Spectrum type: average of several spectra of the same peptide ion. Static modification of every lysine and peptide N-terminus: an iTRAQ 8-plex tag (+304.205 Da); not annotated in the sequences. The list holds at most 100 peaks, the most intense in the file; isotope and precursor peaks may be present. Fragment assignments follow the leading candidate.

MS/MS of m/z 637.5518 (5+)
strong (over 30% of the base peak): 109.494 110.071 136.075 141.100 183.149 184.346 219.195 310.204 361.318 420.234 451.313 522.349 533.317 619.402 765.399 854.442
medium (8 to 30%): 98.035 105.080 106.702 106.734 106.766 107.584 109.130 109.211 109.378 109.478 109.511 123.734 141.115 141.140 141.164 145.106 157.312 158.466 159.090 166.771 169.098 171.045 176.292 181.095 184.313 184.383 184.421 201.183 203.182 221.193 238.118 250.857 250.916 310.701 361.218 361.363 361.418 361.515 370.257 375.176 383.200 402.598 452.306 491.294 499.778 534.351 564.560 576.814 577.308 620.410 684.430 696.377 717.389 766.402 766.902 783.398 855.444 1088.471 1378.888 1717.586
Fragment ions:
| m/z | ion |
|---|---|
| 110.071 | immonium H |
| 136.075 | immonium Y |
| 310.204 | y3²⁺ |
| 310.701 | y3²⁺ isotope |
| 420.234 | b1 |
| 451.313 | y1 |
| 522.349 | y2 |
| 533.317 | b2 |
| 619.402 | y3 |
| 620.410 | y3 isotope |
| 696.377 | b3 |
| 765.399 | b4-H2O |
| 766.402 | b4-H2O isotope |
| 854.442 | b5 |
| 855.444 | b5 isotope |
Candidate: DIYSALNAVSGHYVSFGPTAPIPAK
Estimated probability: 0.90
Competing matches: none close
Molecular formula: C133[13C]14H227N35[15N]2O41 | Theoretical neutral mass: 3182.7226 Da | Explained intensity: 39% | Source protein: Photosystem II repair protein PSB27-H1, chloroplastic (PSB27-1, Q9LR64) | Protein positions: 130-154 | Taxon: Arabidopsis thaliana | Stretches of unproven order: S4-A5, L6-I22

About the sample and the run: The sample originates from Arabidopsis thaliana. Fragmentation by HCD.